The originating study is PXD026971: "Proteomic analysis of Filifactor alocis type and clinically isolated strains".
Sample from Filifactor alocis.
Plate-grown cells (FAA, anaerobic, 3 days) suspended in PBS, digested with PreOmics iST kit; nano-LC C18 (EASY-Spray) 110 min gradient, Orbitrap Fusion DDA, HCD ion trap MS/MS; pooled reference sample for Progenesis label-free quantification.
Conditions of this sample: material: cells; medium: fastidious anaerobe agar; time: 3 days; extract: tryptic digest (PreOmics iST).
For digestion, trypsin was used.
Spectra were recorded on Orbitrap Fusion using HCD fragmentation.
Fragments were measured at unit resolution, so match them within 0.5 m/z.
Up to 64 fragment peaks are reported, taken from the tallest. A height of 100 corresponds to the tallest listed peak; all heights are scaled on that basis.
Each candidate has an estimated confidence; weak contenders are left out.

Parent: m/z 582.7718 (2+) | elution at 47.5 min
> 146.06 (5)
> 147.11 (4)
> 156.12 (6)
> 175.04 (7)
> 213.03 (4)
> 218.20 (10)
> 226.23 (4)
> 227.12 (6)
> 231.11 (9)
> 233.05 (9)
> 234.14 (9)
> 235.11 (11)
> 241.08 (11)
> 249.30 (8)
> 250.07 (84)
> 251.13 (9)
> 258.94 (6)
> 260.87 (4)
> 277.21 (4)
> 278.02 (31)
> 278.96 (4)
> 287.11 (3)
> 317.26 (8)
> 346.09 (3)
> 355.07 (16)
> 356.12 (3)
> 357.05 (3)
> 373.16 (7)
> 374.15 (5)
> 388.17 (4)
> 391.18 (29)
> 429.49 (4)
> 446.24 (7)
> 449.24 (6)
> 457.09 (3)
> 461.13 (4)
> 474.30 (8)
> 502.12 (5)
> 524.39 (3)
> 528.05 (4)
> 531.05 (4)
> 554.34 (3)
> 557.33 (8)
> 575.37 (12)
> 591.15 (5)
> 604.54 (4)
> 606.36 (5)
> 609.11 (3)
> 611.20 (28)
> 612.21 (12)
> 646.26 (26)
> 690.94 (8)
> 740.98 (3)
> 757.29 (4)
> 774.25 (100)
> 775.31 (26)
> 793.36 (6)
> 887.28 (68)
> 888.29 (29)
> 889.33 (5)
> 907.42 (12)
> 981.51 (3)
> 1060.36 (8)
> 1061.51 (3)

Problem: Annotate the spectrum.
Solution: 175.04 y1 | 250.07 a2 | 278.02 b2 | 287.11 y2-NH3 | 391.18 y3 or b3 | 611.20 y5 or b5 | 774.25 y6 | 775.31 y6+i | 887.28 y7 | 888.29 y7+i

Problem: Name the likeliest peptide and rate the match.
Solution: NYIYGYSER
Match probability: 0.99

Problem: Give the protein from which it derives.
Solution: Uncharacterized protein (HMPREF0389_01034, D6GQQ9), residues 181 to 189.

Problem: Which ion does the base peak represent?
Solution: m/z 774.25 represents y6, namely the last 6 residues (YGYSER), charge 1+.

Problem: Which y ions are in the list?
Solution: y1, y6 and y7.

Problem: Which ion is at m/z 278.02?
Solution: Ion b2 is the peak at m/z 278.02: the first 2 residues (NY), charge 1+.